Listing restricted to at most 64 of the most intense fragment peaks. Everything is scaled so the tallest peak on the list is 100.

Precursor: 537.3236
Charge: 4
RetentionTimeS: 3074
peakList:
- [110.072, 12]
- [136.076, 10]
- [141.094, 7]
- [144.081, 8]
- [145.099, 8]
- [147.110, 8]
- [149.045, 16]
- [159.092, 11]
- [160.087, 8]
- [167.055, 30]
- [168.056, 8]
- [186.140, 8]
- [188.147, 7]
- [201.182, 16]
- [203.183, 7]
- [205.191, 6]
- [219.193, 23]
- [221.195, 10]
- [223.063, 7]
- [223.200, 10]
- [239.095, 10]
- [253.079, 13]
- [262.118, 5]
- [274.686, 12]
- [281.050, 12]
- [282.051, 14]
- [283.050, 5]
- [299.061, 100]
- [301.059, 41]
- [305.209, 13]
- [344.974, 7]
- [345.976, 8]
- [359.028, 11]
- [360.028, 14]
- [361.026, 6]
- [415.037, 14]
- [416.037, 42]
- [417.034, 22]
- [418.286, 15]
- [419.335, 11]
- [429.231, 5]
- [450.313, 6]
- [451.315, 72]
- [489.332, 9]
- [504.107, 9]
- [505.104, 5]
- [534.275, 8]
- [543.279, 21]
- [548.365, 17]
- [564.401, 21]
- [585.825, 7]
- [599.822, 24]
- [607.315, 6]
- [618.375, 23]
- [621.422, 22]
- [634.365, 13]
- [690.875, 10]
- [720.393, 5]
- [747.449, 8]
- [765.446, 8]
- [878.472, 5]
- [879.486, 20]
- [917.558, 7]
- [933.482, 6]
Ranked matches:
  (+304.21)-ELN(+0.98)HATNLISALIK(+304.21) (confidence 35%)
  (+304.21)-ELNHATN(+0.98)LISALIK(+304.21) (confidence 25%)
  none of these (confidence 40%)
Same sequence; the site is what is uncertain.
Ion assignments under the best match: {"110.072": "imm. H", "451.315": "y1", "534.275": "b7-H2O(2+)", "543.279": "b7(2+)", "564.401": "y2", "599.822": "b8(2+)", "634.365": "a3", "690.875": "b10-H2O(2+)"}

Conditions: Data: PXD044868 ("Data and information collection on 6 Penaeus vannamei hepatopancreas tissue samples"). The sample material stems from Penaeus vannamei. Sample details: material: hepatopancreas; treatment: white spot syndrome virus infection; time: 12 h post infection. Protein digestion was performed with trypsin. Spectra were acquired on Q Exactive HF.